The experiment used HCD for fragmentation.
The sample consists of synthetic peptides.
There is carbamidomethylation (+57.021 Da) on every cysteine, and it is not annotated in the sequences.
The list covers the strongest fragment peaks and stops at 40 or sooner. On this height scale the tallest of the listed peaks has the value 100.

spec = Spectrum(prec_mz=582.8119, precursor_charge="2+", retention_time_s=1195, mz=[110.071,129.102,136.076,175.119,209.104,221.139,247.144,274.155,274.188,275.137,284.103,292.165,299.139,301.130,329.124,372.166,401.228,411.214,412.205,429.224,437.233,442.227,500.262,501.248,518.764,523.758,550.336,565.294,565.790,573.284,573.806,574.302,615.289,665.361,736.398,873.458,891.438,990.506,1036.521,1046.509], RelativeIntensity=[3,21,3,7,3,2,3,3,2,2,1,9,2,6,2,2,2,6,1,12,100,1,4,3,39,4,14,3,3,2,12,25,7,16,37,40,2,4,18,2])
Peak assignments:
| m/z | ion |
|---|---|
| 110.071 | imm H |
| 136.076 | imm Y |
| 175.119 | y1 |
| 209.104 | internal-HA |
| 274.155 | b2-H2O |
| 274.188 | y2 |
| 275.137 | b2-NH3 |
| 292.165 | b2 |
| 301.130 | internal-YH |
| 372.166 | internal-YHA |
| 401.228 | a3 |
| 411.214 | b3-H2O |
| 429.224 | b3 |
| 437.233 | y7²⁺ |
| 500.262 | b4 |
| 518.764 | y8²⁺ |
| 550.336 | y4 |
| 573.806 | p-H2O²⁺ |
| 574.302 | p-NH3²⁺ |
| 615.289 | b5 |
| 665.361 | y5 |
| 736.398 | y6 |
| 873.458 | y7 |
| 891.438 | b7 |
| 990.506 | b8 |
| 1036.521 | y8 |
Peptide: KYHADLYVR (confidence 99%)
Mods: none | Chemical formula: C54H81N15O14 | Calculated mass: 1163.6087 Da | Precursor error: +0.4 ppm | Intensity explained: 88% | Residues the ladder does not order: L6-Y7